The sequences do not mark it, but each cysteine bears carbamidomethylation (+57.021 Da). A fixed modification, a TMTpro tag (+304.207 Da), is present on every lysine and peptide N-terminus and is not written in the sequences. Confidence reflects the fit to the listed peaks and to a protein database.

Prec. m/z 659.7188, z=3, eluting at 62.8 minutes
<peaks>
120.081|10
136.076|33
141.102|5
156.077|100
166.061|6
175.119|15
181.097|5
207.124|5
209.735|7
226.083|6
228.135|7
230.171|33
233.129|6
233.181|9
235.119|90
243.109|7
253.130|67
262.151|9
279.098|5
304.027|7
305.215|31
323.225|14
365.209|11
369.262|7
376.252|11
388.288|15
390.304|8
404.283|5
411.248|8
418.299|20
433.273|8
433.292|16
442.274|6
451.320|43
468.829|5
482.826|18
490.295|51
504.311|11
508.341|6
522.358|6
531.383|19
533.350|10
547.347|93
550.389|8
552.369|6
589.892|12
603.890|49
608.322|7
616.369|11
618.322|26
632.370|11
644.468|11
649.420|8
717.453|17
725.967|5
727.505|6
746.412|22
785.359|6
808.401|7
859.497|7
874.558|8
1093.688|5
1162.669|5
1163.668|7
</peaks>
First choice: KQVEILNQYPH - confident, 99%
Formula: C78[13C]14H147N19[15N]4O24; Bonds covered: 8 of 10; Precursor neutral mass: 1976.135 Da; Stretches of unproven order: L6-N7, Q8-Y9
Peak identities: imm(Y) 136.076, y1 156.077, y2-H2O 235.119, y2 253.130, whole tag 305.215, b1 2+ 369.262, b2 2+ 433.292, b3 2+ 482.826, b4 2+ 547.347, b5 2+ 603.890, b7 2+ 717.453, b4 1093.688

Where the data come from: Source organism: Rattus norvegicus. The sample: strain: Wistar (RjHan:WI), male; material: liver; fraction: 1. Enzymatic digestion was performed using trypsin. Acquisition: HCD on Q Exactive HF.